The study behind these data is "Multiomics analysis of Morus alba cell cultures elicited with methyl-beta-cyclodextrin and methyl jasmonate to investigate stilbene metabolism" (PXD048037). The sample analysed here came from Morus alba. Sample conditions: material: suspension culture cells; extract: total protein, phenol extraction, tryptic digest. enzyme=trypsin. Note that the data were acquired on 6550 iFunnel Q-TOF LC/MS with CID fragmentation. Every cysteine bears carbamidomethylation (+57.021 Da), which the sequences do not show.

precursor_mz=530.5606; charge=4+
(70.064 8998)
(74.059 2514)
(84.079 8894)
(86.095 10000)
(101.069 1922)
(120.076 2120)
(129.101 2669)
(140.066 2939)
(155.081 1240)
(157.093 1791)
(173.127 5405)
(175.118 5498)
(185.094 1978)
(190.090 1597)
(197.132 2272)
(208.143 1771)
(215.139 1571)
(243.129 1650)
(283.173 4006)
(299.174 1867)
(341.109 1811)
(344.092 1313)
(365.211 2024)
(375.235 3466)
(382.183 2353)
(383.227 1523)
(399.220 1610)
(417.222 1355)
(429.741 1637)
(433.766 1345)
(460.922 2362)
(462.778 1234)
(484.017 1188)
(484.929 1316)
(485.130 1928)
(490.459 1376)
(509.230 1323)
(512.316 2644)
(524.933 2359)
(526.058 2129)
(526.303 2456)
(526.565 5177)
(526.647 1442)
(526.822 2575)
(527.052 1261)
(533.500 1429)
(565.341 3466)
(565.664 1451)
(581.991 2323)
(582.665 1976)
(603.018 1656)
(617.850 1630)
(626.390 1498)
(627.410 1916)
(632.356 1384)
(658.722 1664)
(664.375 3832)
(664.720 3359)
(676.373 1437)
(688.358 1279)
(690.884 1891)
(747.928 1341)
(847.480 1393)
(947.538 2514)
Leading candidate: KPSITVIQGPKPGKPTDLSR - 99%
PTMs: none | Precursor error: -1.3 ppm | Bonds covered: 10 of 19 | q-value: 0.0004 | Residues whose order the peaks leave open: T5-V6, Q8-G9, P10-K14, P15-D17, L18-S19
Matched peaks:
175.118	y1 +R
375.235	y3 +LS
688.358	y6 +PTD
690.884	y13++
460.922	y13+++
847.480	y16++ +TVI
603.018	y17+++ +I
947.538	y18++ +S
664.375	y19+++ +P
626.390	b6
462.778	b9++ +IQG
617.850	y12-H2O++
208.143	b2-H2O
526.058	p-H2O++++
526.303	p-NH3++++
283.173	int(GPK)
399.220	int(PSIT)
70.064	imm P
74.059	imm T
84.079	imm K-NH3
86.095	imm L/I
101.069	imm Q